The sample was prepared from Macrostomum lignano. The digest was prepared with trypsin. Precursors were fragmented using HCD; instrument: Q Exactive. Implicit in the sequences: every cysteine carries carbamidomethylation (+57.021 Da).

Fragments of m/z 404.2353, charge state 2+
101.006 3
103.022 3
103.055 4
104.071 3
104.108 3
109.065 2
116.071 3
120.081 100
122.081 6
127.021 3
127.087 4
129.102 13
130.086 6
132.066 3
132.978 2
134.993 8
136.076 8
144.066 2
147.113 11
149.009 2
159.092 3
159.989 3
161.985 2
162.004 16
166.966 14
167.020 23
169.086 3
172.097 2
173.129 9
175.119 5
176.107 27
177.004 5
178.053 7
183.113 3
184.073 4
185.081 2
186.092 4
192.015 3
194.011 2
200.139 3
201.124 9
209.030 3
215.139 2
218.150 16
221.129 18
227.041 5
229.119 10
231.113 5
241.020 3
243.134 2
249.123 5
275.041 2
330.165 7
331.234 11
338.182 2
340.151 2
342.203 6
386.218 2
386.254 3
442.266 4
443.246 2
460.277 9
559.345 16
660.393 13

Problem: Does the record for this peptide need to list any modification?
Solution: Negative.

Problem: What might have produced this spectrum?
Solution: FTVELAK
Assignment confidence: 99%
Other candidates: none found

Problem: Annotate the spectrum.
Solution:
147.113 → y1
218.150 → y2
331.234 → y3
460.277 → y4
559.345 → y5
660.393 → y6
249.123 → b2
129.102 → y1-18
130.086 → y1-17
200.139 → y2-18
201.124 → y2-17
442.266 → y4-18
443.246 → y4-17
231.113 → b2-18
221.129 → a2
215.139 → int. EL-28
229.119 → int. VE
243.134 → int. EL
330.165 → int. TVE
342.203 → int. VEL
120.081 → imm(F)